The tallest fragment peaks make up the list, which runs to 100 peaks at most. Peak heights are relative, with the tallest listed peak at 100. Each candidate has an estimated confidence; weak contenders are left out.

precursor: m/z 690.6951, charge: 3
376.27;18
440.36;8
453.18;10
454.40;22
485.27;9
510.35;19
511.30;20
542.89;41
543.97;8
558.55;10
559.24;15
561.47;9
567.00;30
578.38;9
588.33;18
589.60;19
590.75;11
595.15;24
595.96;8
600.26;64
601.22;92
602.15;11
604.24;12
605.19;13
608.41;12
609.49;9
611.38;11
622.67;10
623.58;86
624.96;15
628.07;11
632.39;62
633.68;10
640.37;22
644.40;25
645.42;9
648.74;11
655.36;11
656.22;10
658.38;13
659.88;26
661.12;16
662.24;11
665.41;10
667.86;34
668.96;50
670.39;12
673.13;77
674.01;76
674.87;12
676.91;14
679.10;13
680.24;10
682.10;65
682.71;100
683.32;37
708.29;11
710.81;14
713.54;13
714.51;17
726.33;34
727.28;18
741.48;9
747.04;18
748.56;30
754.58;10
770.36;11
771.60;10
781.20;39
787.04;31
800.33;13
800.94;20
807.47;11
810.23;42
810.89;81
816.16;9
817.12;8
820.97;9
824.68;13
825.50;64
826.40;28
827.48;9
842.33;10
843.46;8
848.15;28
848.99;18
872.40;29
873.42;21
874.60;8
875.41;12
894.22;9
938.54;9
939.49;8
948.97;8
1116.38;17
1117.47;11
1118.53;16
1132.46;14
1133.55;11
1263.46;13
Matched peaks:
- y3 +MFR, 453.18
- y4 +G, 510.35
- y5 +T, 611.38
- y6 +D, 726.33
- y7 +V, 825.50
- y8 +L, 938.54
- y10(2+) +PY, 600.26
- b4, 644.40
- b5 +C[Nethylmaleimide], 872.40
- b7 +PY, 1132.46
- b7(2+), 567.00
- b8(2+) +L, 623.58
- b9(2+) +V, 673.13
- b11(2+) +DT, 781.20
- b4 iso1, 645.42
- y6 iso1, 727.28
- y7 iso1, 826.40
- b5 iso1, 873.42
- b7 iso1, 1133.55
Potential peptides:
* [TMT6plex]-TTLVC[Nethylmaleimide]PYLVDTGMFR (confidence 0.99)
Modified residues: a TMT 6/10/11-plex tag on the N-terminus and N-ethylmaleimide on C5; Calculated monoisotopic mass: 2069.0529 Da; Share of listed intensity explained: 27%; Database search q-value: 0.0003; Protein's organism: Mus musculus; Neutral mass: 2069.063 Da

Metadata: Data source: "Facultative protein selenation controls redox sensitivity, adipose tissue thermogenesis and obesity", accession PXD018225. Organism: Mus musculus. Enzyme used for proteolysis: trypsin. Run on LTQ Orbitrap Velos, fragmented with CID. Expect fragment mass errors of up to 0.5 m/z.